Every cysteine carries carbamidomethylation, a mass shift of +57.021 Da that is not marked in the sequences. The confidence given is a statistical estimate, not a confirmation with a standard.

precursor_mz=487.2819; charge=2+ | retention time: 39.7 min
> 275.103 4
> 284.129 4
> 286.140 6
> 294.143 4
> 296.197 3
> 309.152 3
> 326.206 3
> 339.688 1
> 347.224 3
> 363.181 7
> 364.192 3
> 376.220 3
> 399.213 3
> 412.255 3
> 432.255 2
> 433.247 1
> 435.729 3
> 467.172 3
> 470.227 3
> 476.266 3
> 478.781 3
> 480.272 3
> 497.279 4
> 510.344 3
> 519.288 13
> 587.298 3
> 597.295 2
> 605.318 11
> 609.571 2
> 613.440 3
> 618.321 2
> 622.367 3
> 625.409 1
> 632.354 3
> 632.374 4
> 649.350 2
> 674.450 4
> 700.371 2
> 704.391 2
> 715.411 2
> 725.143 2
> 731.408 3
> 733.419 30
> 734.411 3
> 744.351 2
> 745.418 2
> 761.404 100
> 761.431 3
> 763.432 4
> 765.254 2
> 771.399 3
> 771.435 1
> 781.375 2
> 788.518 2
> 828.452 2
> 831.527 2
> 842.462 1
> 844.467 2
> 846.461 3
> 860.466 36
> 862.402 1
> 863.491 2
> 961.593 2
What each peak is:
286.14,int. GVE
363.18,y3
476.27,y4
480.27,b5-H2O
587.30,y5-H2O
605.32,y5
704.39,y6
761.40,y7
842.46,y8-H2O
860.47,y8
Likeliest peptide: LVGVELSEK (99%)
Mods: none; Chemical formula: C43H76N10O15; Intensity explained: 50%; Cleavages seen: 6 of 8; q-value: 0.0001; Protein: tRNA/rRNA methyltransferase (SpoU) (Fjoh_3896, A5FD10); Location: 80-88; Organism: Flavobacterium johnsoniae; Precursor neutral mass: 972.549 Da; Stretches of unproven order: S7-K9

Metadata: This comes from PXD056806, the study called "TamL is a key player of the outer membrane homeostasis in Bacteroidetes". Taxon: Flavobacterium johnsoniae. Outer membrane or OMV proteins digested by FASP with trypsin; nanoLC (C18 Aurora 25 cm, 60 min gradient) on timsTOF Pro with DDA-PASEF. The digest was prepared with trypsin. The instrument was timsTOF Pro.